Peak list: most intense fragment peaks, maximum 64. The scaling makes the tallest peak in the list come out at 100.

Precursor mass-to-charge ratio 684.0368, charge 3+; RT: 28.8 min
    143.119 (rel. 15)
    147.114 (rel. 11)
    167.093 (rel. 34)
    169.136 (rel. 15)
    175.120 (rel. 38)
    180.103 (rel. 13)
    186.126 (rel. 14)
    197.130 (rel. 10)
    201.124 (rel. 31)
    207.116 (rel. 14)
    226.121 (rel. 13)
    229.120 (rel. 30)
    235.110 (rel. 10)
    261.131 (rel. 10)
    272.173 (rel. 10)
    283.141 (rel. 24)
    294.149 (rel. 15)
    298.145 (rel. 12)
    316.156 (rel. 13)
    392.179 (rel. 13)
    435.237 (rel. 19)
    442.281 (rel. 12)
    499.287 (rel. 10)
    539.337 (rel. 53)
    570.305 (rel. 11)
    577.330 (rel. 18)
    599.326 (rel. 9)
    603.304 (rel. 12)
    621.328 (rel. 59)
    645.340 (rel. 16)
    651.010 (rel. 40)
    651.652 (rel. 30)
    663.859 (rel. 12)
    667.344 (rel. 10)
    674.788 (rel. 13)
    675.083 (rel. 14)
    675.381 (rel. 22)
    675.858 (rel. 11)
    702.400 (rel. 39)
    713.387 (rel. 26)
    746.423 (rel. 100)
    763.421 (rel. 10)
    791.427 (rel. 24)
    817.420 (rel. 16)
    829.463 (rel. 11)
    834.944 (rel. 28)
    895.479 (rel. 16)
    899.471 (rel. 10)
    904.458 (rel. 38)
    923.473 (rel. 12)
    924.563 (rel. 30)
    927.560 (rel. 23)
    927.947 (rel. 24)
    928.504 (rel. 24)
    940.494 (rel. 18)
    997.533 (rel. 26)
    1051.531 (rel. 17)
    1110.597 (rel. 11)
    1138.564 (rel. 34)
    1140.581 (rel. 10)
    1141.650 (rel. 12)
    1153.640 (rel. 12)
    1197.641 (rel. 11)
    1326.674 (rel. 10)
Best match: VPGQSGVVESIGH[Carbamidomethyl]PTLPYR
Conf.: highly likely
Modified residues: carbamidomethylation on H13
Calculated monoisotopic mass: 2049.0643 Da
Cleavages seen: 12 of 18
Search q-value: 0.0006
Taxon: Homo sapiens
Observed mass: 2049.089 Da
Stretches of unproven order: G3-Q4, G6-V7, S10-I11, P14-L16, P17-Y18
Fragment assignments:
  169.136 a2
  175.120 y1
  197.130 b2
  283.141 internal PGQ
  435.237 y3
  599.326 y10(2+)
  651.010 y18(3+)
  713.387 y12(2+)
  746.423 y6
  791.427 y14(2+)
  834.944 y15(2+)
  923.473 y7-NH3
  940.494 y7
  997.533 y8
  1110.597 b12
  1197.641 y10
  1326.674 y11

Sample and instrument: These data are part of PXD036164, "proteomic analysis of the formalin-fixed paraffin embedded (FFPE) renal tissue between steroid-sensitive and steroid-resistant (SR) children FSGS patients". Sampled organism(s): Homo sapiens. The sample: material: kidney biopsy, formalin-fixed paraffin-embedded; clinical group: focal segmental glomerulosclerosis (children). Digested with trypsin. Note that the data were acquired on Q Exactive HF with HCD fragmentation.